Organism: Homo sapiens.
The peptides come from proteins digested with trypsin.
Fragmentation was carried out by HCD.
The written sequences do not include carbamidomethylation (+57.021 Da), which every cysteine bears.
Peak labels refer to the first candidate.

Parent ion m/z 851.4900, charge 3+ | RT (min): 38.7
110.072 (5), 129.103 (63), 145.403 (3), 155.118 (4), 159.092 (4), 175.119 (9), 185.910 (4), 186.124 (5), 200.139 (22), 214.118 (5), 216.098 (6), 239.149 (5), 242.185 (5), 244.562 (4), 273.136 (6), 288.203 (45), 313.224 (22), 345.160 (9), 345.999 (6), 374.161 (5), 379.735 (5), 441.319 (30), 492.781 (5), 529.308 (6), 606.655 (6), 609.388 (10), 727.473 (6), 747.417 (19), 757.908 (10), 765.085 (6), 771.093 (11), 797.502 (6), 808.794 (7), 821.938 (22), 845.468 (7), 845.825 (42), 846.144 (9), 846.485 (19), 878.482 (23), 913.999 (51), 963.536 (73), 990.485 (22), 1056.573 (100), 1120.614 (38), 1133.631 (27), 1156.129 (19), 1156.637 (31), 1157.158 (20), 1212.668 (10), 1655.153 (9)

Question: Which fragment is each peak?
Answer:
- 159.092: immonium W
- 175.119: y(1)
- 200.139: internal-AK
- 216.098: internal-QS
- 242.185: b(2)
- 288.203: y(2)
- 313.224: b(3)
- 379.735: y(6)^2+
- 441.319: b(4)
- 492.781: y(8)^2+
- 609.388: b(5)-H2O
- 747.417: y(19)^3+
- 757.908: y(13)^2+
- 771.093: y(20)^3+
- 797.502: b(7)
- 808.794: y(21)^3+
- 821.938: y(14)^2+
- 878.482: y(15)^2+
- 913.999: y(16)^2+
- 963.536: y(17)^2+
- 1056.573: y(18)^2+
- 1120.614: y(19)^2+
- 1156.129: y(20)^2+
- 1156.637: y(20)^2+ isotope
- 1212.668: y(21)^2+

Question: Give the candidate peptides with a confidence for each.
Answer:
  KLAKWVAIQSVSAWPEKRGEIR: 0.99